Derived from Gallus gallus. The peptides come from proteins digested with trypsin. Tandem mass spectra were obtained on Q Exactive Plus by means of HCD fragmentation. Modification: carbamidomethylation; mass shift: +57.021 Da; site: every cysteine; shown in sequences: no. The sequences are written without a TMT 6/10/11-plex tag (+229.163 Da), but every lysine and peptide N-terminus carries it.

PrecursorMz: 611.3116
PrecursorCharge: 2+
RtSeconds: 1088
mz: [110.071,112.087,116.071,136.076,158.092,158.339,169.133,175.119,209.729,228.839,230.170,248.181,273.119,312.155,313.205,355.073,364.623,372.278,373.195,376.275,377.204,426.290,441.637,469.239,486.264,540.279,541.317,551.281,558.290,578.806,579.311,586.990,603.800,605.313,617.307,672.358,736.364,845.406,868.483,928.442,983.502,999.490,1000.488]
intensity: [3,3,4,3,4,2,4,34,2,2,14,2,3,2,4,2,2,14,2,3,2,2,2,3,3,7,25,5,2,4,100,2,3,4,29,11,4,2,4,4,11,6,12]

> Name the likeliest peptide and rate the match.
M[+15.9949]IDMPVDR
Est. probability: 0.95
Other candidates: none

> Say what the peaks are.
112.087: immonium R-NH3
158.092: y1-NH3
175.119: y1
230.170: tag ion
273.119: y2-NH3
312.155: int PVD
377.204: b1
426.290: b2-CH4SO
469.239: y4-NH3
486.264: y4
541.317: b3-CH4SO
579.311: precursor-CH4SO²⁺
605.313: b3
617.307: y5
672.358: b4-CH4SO
736.364: b4
845.406: y7
983.502: b7-CH4SO

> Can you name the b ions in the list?
b1, b3 and b4.

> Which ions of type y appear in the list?
y1, y4, y5 and y7.

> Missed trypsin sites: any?
Zero missed sites.